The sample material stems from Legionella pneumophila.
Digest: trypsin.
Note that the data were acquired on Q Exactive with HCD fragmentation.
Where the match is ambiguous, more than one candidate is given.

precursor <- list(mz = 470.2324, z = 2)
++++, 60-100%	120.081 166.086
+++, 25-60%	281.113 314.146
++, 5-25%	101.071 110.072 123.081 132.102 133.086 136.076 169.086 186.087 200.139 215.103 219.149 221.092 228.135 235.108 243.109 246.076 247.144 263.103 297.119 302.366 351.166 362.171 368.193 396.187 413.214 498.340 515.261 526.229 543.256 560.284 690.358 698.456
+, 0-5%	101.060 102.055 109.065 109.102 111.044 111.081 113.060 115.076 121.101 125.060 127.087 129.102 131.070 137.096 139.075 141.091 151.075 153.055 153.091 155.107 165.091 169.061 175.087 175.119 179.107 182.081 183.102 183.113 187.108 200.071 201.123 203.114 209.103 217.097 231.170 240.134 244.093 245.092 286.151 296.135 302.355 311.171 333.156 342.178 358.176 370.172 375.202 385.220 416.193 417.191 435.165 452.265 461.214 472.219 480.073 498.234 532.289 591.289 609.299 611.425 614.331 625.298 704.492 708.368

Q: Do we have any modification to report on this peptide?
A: None to report.

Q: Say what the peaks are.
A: 166.086: y1+ +F | 281.113: y2+ +D | 186.087: b2+ +AN | 314.146: b3+ +Q | 413.214: b4+ +V | 560.284: b5+ +F | 263.103: y2-H2O+ | 362.171: y3-H2O+ | 169.061: b2-NH3+ | 296.135: b3-H2O+ | 297.119: b3-NH3+ | 396.187: b4-NH3+ | 543.256: b5-NH3+ | 286.151: a3+ | 385.220: a4+ | 532.289: a5+ | 187.108: int VD-CO | 200.139: int QV-CO | 215.103: int VD | 219.149: int VF-CO | 228.135: int QV | 243.109: int NQ | 247.144: int VF | 342.178: int NQV | 375.202: int QVF | 101.071: immonium Q | 120.081: immonium F

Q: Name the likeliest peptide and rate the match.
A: ANQVFVDF - very high